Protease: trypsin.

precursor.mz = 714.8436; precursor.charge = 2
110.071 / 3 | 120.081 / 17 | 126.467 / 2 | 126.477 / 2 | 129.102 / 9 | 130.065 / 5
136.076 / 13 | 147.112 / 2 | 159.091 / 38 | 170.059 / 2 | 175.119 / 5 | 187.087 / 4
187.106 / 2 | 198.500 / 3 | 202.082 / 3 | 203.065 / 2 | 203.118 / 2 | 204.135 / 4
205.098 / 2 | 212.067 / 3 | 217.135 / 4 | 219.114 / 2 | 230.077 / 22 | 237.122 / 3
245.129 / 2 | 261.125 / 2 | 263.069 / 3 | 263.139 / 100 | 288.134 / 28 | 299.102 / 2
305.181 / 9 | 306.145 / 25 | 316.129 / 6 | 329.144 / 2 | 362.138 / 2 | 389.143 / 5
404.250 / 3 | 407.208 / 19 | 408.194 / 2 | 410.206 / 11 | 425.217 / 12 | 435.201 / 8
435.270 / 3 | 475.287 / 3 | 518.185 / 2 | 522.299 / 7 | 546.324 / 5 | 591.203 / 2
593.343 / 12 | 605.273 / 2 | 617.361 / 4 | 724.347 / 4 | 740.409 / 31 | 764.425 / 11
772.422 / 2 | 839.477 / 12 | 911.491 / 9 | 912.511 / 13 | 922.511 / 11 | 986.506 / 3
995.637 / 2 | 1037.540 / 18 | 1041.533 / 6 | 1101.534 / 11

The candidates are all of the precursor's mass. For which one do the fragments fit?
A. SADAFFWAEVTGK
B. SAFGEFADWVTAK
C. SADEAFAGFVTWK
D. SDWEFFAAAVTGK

Answer D: SDWEFFAAAVTGK. Matched b and y ion counts: 4 for A, 2 for B, 1 for C and 12 for D.

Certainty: 99%
Assigned peaks: 120.08 imm. F, 129.10 y1-18, 147.11 y1, 159.09 imm. W, 187.11 y2-17, 203.07 b2, 204.14 y2, 305.18 y3, 389.14 b3, 404.25 y4, 475.29 y5, 518.19 b4, 546.32 y6, 617.36 y7, 764.43 y8, 911.49 y9